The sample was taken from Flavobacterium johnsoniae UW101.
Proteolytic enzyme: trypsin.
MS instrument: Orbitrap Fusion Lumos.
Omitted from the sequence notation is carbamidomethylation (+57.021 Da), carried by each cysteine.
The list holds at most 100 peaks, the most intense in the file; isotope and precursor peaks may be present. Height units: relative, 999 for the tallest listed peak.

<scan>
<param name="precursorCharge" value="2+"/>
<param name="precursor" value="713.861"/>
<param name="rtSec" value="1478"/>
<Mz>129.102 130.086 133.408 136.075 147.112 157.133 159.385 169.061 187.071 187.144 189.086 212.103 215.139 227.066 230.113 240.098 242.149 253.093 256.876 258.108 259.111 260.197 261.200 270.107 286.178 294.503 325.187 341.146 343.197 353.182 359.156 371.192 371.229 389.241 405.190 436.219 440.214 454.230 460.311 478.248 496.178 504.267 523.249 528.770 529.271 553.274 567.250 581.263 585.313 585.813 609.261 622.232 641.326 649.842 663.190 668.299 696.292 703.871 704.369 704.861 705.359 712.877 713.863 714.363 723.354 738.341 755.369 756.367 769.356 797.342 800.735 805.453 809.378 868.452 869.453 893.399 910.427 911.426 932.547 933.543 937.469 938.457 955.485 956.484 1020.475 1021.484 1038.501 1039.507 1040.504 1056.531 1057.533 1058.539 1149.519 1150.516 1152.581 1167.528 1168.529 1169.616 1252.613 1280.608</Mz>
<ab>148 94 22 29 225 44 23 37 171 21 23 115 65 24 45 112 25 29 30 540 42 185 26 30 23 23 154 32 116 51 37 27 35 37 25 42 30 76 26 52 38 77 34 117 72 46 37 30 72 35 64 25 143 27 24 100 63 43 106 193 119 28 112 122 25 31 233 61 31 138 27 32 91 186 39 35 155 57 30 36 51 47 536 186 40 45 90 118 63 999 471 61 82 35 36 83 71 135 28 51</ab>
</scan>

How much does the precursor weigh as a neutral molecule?
M = (m/z − 1.00728) × 2 = 1425.707 Da.

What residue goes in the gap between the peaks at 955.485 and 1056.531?
Observed difference: 101.046. Matching residue: threonine (T). Residue mass: 101.048.

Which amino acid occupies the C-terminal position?
Lysine, K.

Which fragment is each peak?
147.11 y1, 260.20 y2, 389.24 y3, 504.27 y4, 641.33 y5, 755.37 y6, 868.45 y7, 955.49 y8, 478.25 y8++, 1056.53 y9, 528.77 y9++, 1169.62 y10, 585.31 y10++, 187.07 b2, 258.11 b3, 371.19 b4, 1167.53 b11, 1280.61 b12, 129.10 y1-H2O, 130.09 y1-NH3, 371.23 y3-H2O, 738.34 y6-NH3, 937.47 y8-H2O, 938.46 y8-NH3, 1039.51 y9-NH3, 1152.58 y10-NH3, 169.06 b2-H2O, 240.10 b3-H2O, 353.18 b4-H2O, 454.23 b5-H2O, 1020.48 b10-H2O, 1149.52 b11-H2O, 230.11 a3, 343.20 a4, 1252.61 a12, 704.86 prec-H2O++, 713.86 prec++, 187.14 IT-CO internal, 189.09 TS internal, 215.14 IT internal, 242.15 GAI internal, 253.09 HD internal, 286.18 AIT internal, 496.18 NHDE internal, 259.11 b3 M+1, 261.20 y2 M+1, 529.27 y9++ M+1, 585.81 y10++ M+1, 705.36 prec-H2O++ M+1, 714.36 prec++ M+1, 756.37 y6 M+1, 869.45 y7 M+1, 956.48 y8 M+1, 1021.48 b10-H2O M+1, 1040.50 y9-NH3 M+1, 1057.53 y9 M+1, 1058.54 y9 M+2, 1150.52 b11-H2O M+1, 1168.53 b11 M+1

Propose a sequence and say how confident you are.
- EGAITSLNHDEIK: 99%

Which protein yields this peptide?
Hypothetical lipoprotein (Fjoh_1393, A5FK44), residues 78 to 90.

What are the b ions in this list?
b2, b3, b4, b11 and b12.